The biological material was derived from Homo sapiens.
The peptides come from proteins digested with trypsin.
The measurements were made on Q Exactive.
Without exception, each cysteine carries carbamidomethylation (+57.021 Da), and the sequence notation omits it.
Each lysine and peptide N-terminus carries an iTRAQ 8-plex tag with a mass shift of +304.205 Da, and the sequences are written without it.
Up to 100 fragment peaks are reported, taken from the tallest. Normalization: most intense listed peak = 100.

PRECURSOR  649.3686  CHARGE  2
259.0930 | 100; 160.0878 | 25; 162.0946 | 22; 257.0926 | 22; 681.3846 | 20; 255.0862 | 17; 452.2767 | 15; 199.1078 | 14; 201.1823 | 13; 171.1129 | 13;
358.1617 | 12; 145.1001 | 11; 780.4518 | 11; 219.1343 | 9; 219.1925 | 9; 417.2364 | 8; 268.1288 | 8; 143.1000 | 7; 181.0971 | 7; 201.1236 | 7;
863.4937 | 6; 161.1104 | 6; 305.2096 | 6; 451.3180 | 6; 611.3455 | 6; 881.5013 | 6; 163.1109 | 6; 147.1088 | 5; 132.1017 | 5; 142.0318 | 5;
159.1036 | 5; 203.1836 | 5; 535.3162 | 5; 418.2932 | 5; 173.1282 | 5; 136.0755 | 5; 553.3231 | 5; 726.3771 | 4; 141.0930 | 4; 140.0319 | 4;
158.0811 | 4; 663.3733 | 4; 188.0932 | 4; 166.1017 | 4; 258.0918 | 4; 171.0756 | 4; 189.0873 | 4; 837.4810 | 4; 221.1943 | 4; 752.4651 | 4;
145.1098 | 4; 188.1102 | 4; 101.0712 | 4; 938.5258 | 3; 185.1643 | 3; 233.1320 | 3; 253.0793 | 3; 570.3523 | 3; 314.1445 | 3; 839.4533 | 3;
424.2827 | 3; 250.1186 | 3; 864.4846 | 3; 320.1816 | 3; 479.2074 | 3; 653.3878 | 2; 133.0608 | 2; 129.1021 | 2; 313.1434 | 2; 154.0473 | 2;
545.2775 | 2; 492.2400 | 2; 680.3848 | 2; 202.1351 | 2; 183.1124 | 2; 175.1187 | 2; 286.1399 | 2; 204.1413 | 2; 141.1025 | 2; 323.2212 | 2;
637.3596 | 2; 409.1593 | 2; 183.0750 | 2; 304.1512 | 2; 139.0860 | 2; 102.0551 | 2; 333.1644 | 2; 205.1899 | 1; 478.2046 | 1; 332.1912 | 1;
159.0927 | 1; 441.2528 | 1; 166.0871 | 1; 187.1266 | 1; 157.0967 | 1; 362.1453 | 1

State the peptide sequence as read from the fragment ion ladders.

For precursor m/z 649.3686 and charge 2+: neutral mass 1296.723 Da.

y series, read from the C-terminus, beginning at water plus a proton (19.018):
y1 132.1017: +113.0839 = L/I
y2 219.1343: +87.0326 = S
y3 320.1816: +101.0473 = T
y4 417.2364: +97.0548 = P
From the final y ion to the full peptide (MH+): 880.49 = a stretch that the mass alone does not identify

b ladder from the N-terminus, baseline proton = 1.007:
b1 452.2767: +451.2694 = F with the terminal +304.21
b2 553.3231: +101.0464 = T
b3 681.3846: +128.0615 = Q
b4 780.4518: +99.0672 = V
b5 881.5013: +101.0495 = T

The assignment is FTQVTPTSL, and calculation gives its mass as 1296.723 Da. Caveat: nothing in these steps tells L from I.

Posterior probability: 0.99
Labelled peaks:
m/z 132.10: y1
m/z 219.13: y2
m/z 320.18: y3
m/z 417.24: y4
m/z 452.28: b1
m/z 553.32: b2
m/z 681.38: b3
m/z 780.45: b4
m/z 881.50: b5
m/z 201.12: y2-H2O
m/z 535.32: b2-H2O
m/z 663.37: b3-H2O
m/z 863.49: b5-H2O
m/z 864.48: b5-NH3
m/z 424.28: a1
m/z 653.39: a3
m/z 101.07: imm(Q)
m/z 305.21: cleaved tag